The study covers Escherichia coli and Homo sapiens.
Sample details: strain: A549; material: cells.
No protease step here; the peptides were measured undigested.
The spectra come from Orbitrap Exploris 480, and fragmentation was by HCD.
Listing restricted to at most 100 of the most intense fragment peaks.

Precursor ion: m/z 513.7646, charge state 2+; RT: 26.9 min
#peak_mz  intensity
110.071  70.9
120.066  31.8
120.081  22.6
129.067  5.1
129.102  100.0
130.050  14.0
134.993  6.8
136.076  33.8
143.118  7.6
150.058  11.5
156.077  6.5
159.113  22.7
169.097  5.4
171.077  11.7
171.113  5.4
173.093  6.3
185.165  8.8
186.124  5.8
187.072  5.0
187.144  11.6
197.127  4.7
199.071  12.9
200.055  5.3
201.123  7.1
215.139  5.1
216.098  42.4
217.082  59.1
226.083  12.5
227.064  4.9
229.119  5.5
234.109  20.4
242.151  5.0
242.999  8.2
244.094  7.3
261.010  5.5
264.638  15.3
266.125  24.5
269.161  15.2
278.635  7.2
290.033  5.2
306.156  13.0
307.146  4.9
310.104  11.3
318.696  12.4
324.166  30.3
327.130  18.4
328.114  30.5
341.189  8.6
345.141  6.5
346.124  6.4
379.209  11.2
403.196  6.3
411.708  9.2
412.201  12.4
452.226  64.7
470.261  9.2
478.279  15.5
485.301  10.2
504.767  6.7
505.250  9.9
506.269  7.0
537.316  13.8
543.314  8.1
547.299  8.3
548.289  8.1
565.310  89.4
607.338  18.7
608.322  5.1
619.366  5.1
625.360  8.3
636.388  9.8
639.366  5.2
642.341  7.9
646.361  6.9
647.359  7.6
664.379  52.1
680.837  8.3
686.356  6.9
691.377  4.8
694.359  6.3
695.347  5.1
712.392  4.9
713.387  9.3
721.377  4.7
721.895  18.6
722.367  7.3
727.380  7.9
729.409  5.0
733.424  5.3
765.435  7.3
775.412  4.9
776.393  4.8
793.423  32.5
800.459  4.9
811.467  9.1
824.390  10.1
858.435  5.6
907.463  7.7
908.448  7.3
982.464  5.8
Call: SVHQLVENT (0.99)
Molecular formula: C43H71N13O16 | Calculated monoisotopic mass: 1025.5142 Da | Cleavages seen: 6 of 8 | Precursor neutral mass: 1025.515 Da | Residues whose order the peaks leave open: S1-H3
Ions assigned:
- y1, 120.066
- y2, 234.109
- b3, 324.166
- b4, 452.226
- b5, 565.310
- b6, 664.379
- b7, 793.423
- b8, 907.463
- y2-18, 216.098
- y2-17, 217.082
- y3-18, 345.141
- y3-17, 346.124
- y7-18^2, 411.708
- y7-17^2, 412.201
- b2-18, 169.097
- b3-18, 306.156
- b5-18, 547.299
- b5-17, 548.289
- b7-18, 775.412
- b7-17, 776.393
- a2, 159.113
- a5, 537.316
- a6, 636.388
- p-17^2, 505.250
- VE-28 internal, 201.123
- EN-18 internal, 226.083
- VE internal, 229.119
- QL internal, 242.151
- EN internal, 244.094
- HQ internal, 266.125
- HQL internal, 379.209
- QLVE internal, 470.261
- VHQL internal, 478.279
- imm H, 110.071